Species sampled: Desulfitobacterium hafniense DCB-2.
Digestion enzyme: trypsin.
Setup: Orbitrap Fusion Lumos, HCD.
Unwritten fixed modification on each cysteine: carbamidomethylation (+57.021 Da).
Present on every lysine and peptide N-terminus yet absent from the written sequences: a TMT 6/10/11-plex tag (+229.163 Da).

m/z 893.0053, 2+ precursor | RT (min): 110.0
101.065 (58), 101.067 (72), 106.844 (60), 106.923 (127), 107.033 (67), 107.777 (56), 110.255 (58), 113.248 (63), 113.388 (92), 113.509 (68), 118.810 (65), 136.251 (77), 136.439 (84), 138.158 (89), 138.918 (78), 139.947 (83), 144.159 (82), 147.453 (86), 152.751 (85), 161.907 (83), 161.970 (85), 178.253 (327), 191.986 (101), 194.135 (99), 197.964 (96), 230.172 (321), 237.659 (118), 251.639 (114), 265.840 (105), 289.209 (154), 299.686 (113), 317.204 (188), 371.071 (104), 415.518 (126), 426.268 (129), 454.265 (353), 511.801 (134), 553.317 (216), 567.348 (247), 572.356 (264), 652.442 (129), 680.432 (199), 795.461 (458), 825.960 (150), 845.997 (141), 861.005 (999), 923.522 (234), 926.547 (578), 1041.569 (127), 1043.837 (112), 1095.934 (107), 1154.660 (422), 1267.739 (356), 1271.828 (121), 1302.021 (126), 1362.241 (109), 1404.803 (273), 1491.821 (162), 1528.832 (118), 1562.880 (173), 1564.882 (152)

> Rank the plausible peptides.
SHLLDQVTM(+15.99)LLGGR (prob. 0.99)

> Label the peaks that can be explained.
861.005 p-CH4SO++; 926.547 y9-CH4SO; 795.461 b5; 1154.660 y11-CH4SO; 1267.739 y12-CH4SO; 454.265 b2; 230.172 intact tag; 1404.803 y13-CH4SO; 567.348 b3; 923.522 b6; 553.317 b8-H2O++; 680.432 b4; 317.204 b1; 289.209 a1; 511.801 b7++; 426.268 a2; 652.442 a4; 1041.569 y10-CH4SO

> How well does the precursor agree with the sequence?
Calc. m/z 892.9981, error +8.0 ppm.

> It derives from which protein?
ATP-dependent zinc metalloprotease FtsH (ftsH, B8FZD0), residues 465 to 478.

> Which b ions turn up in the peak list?
b1, b2, b3, b4, b5, b6 and b7.

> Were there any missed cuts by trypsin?
Zero.